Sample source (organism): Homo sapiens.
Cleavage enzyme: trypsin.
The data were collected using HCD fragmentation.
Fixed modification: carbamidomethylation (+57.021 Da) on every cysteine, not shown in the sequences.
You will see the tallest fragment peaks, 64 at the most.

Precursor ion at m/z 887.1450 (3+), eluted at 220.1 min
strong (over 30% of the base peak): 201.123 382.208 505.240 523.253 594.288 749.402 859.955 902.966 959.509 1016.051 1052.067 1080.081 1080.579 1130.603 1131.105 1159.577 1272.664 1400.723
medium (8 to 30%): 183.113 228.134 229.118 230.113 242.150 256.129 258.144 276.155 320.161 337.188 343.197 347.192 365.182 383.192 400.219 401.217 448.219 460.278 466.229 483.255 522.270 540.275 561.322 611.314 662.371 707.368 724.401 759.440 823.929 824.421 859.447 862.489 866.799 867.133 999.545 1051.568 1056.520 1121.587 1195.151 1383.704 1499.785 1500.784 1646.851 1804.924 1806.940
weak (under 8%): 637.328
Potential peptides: {"EVK[+43.0058]TGALLSAFVQLCHISTTLAEK": 0.60, "[+43.0058]-EVKTGALLSAFVQLCHISTTLAEK": 0.40}
The doubt is over which residue is modified.
From protein: Transformation/transcription domain-associated protein (TRRAP, Q9Y4A5)
Protein positions: 2604-2627
Organism: Homo sapiens
Explained peaks under the best match: 201.123 a2, 228.134 int VQ, 229.118 b2, 230.113 int TGA, 242.150 int QL, 258.144 y2-H2O, 276.155 y2, 343.197 int TGAL, 347.192 y3, 382.208 b3-H2O, 383.192 b3-NH3, 400.219 b3, 401.217 int K[+43.0058]TGA, 460.278 y4, 483.255 b4-H2O, 540.275 b5-H2O, 561.322 y5, 611.314 b6-H2O, 662.371 y6, 724.401 b7-H2O, 749.402 y7, 823.929 y14 2+, 859.447 y15 2+, 859.955 y15 2+ isotope, 862.489 y8, 902.966 y16 2+, 959.509 y17 2+, 999.545 y9, 1016.051 y18 2+, 1051.568 y19 2+, 1052.067 y19 2+ isotope, 1080.081 y20 2+, 1080.579 y20 2+ isotope, 1130.603 y21 2+, 1131.105 y21 2+ isotope, 1159.577 y10, 1272.664 y11, 1383.704 y12-NH3, 1400.723 y12, 1499.785 y13, 1500.784 y13 isotope, 1646.851 y14, 1804.924 y16